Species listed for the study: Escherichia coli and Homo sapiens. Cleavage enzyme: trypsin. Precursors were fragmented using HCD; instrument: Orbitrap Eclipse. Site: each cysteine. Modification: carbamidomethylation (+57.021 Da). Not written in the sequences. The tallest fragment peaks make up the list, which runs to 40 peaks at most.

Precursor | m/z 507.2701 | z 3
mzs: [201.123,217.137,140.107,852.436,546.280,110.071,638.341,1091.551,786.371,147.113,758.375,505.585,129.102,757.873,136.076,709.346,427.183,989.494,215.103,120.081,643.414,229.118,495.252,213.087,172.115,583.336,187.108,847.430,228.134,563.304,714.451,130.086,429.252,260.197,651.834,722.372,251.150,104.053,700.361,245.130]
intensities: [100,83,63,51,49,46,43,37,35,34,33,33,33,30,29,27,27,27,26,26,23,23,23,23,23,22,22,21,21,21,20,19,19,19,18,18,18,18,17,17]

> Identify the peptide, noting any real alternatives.
MIK[+56.0262]PFFHSLSEK, probable, 90%

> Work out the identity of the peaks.
217.137 is a2 | 546.280 is y9(2+) | 110.071 is Imm-H | 638.341 is y10(2+) | 1091.551 is y9 | 147.113 is y1 | 129.102 is y1-H2O | 120.081 is Imm-F | 847.430 is y7 | 563.304 is y5 | 130.086 is y1-NH3 | 429.252 is b3 | 104.053 is Imm-M | 700.361 is y6 | 245.130 is b2

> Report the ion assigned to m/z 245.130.
The peak at m/z 245.130 comes from b2, that is, the first 2 residues (MI), charge 1+.

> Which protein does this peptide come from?
Thioredoxin (TXN, P10599, Homo sapiens), residues 37 to 48.